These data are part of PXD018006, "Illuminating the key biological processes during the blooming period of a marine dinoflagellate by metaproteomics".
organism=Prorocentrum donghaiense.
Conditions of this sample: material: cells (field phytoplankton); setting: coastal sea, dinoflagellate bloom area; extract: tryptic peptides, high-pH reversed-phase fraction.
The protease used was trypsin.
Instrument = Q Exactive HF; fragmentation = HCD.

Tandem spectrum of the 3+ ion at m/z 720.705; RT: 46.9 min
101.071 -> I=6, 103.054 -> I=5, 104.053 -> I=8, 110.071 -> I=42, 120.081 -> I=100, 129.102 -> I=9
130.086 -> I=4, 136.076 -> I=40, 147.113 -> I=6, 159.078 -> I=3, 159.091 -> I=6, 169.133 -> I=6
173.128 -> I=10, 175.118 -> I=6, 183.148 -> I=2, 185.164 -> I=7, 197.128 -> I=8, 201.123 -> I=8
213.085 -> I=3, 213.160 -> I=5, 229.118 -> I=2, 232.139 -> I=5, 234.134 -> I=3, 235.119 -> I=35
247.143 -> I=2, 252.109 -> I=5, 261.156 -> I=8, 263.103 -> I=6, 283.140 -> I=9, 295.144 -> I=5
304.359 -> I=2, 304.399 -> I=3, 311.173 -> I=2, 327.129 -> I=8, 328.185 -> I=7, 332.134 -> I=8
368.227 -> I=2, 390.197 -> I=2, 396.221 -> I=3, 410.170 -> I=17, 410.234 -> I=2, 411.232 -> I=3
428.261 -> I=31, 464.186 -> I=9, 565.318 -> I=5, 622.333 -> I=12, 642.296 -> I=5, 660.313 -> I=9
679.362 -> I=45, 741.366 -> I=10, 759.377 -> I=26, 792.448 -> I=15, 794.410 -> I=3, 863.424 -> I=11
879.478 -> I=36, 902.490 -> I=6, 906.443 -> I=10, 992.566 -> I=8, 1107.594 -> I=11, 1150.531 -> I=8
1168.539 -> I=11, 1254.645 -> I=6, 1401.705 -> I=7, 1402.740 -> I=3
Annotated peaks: 110.071 -> imm. H, 120.081 -> imm. F, 169.133 -> internal PV-CO, 173.128 -> internal IS-CO, 175.118 -> y1, 197.128 -> internal PV, 201.123 -> internal IS, 213.085 -> internal PD, 229.118 -> internal DI, 232.139 -> y2, 235.119 -> b2, 247.143 -> internal VF, 252.109 -> internal GGH, 263.103 -> internal FD, 295.144 -> internal FF, 311.173 -> internal NPV, 327.129 -> internal PDN, 332.134 -> b3-H2O, 410.170 -> internal FFD, 411.232 -> y4-NH3, 428.261 -> y4, 464.186 -> b4, 565.318 -> y5, 622.333 -> y6, 642.296 -> b6-H2O, 660.313 -> b6, 679.362 -> y7, 741.366 -> b13(2+), 759.377 -> b7, 792.448 -> y8, 879.478 -> y9, 906.443 -> b8, 992.566 -> y10, 1107.594 -> y11, 1150.531 -> b10-H2O, 1168.539 -> b10, 1254.645 -> y12, 1401.705 -> y13
Best candidate: HPDNPVVFFDISIGGHPVGR
Confidence in the match: almost certain, 99%
Mods: none
Molecular formula: C99H146N28O27
Monoisotopic mass: 2159.0912 Da
Intensity explained: 77%
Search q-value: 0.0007
Protein: peptidylprolyl isomerase (PCOR1329_LOCUS5908, A0ABN9PTU8)
Neutral mass: 2159.093 Da
Order not fixed by the main ion series: H1-P2, D3-N4, P5-V6, P17-V18